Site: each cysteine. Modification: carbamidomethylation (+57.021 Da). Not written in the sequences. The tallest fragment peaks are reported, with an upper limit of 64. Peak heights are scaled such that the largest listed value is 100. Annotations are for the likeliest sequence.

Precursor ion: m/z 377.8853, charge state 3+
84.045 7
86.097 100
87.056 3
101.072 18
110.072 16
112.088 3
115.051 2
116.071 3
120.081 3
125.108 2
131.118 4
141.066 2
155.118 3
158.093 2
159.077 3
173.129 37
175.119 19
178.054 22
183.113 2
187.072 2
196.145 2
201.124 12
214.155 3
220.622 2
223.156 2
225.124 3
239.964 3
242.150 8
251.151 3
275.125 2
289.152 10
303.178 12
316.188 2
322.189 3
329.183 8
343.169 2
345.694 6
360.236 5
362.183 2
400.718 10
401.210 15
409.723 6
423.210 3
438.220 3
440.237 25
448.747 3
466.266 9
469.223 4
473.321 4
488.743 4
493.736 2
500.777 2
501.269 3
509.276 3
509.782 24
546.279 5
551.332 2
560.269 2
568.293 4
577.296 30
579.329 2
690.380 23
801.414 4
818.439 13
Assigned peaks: y_1 +R (175.119) | y_2 +Q (303.178) | y_3 +H (440.237) | y_3(2+) (220.622) | y_4 +H (577.296) | y_4(2+) (289.152) | y_5 +L (690.380) | y_5(2+) (345.694) | y_6 +Q (818.439) | y_6(2+) (409.723) | y_7(2+) +L (466.266) | y_8(2+) +S (509.782) | b_2 +LS (201.124) | y_1-NH3 (158.093) | y_3-NH3 (423.210) | y_4-NH3 (560.269) | y_6-NH3 (801.414) | y_6-NH3(2+) (401.210) | y_8-H2O(2+) (500.777) | y_8-NH3(2+) (501.269) | b_2-H2O (183.113) | a_2 (173.129) | int(LQ-CO) (214.155) | int(LH-CO) (223.156) | int(LQ) (242.150) | int(LH) (251.151) | int(HH) (275.125) | int(SLQ) (329.183) | imm(Q-NH3) (84.045) | imm(L/I) (86.097) | imm(Q) (101.072) | imm(H) (110.072) | imm(R-NH3) (112.088)
Candidate peptides:
- LSLQLHHQR	0.99
Molecular formula: C49H82N18O13 | Calculated monoisotopic mass: 1130.6309 Da | Error: +2.8 ppm | Backbone bonds with an ion: 8 of 8 | Stretches of unproven order: none

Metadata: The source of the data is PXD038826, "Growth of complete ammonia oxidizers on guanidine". The biological material was derived from Candidatus Nitrospira inopinata. Proteins were proteolysed with trypsin. Fragmentation: HCD; instrument: Q Exactive HF.